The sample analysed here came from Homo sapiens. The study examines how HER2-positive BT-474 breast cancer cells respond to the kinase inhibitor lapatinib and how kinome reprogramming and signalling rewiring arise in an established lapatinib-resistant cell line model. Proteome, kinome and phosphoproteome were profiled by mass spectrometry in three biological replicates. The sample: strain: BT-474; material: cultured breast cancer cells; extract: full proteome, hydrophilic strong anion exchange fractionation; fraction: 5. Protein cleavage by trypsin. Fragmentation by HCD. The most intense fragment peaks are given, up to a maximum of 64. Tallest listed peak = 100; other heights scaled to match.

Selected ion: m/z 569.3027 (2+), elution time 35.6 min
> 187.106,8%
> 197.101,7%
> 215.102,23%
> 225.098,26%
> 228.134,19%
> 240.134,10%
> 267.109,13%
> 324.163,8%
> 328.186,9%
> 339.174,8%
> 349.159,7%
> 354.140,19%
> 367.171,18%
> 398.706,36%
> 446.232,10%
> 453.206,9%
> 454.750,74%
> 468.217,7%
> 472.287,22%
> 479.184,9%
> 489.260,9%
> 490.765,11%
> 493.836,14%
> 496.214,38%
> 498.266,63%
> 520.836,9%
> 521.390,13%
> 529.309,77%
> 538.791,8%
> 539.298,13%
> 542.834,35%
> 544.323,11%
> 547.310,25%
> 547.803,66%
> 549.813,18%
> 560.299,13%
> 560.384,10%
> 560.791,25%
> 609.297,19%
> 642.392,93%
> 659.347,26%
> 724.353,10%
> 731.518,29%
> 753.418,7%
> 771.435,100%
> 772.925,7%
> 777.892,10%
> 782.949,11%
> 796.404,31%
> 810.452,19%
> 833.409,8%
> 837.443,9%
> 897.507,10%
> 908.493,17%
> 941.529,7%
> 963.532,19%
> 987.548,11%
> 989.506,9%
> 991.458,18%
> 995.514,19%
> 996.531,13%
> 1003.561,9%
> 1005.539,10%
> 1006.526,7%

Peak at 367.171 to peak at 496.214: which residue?
For a gap of 129.043, the match is glutamate (E), with residue mass 129.043.

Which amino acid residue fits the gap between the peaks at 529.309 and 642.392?
The two peaks differ by 113.083; this matches leucine or isoleucine (L/I), residue mass 113.084.

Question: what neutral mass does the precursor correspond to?
(m/z − 1.00728) × 2 = 1136.591 Da.

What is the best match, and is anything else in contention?
[Carbamyl]-VSHELGPSLR
Est. probability: 99%

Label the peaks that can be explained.
197.101 int SH-CO
225.098 int SH
267.109 int HE
339.174 a3
349.159 b3-H2O
354.140 int SHE
367.171 b3
446.232 y8-NH3++
454.750 y8++
468.217 a4
472.287 y4
489.260 y9-H2O++
496.214 b4
498.266 y9++
529.309 y5
560.299 parent-H2O++
560.791 parent-NH3++
609.297 b5
642.392 y6
753.418 y7-H2O
771.435 y7
908.493 y8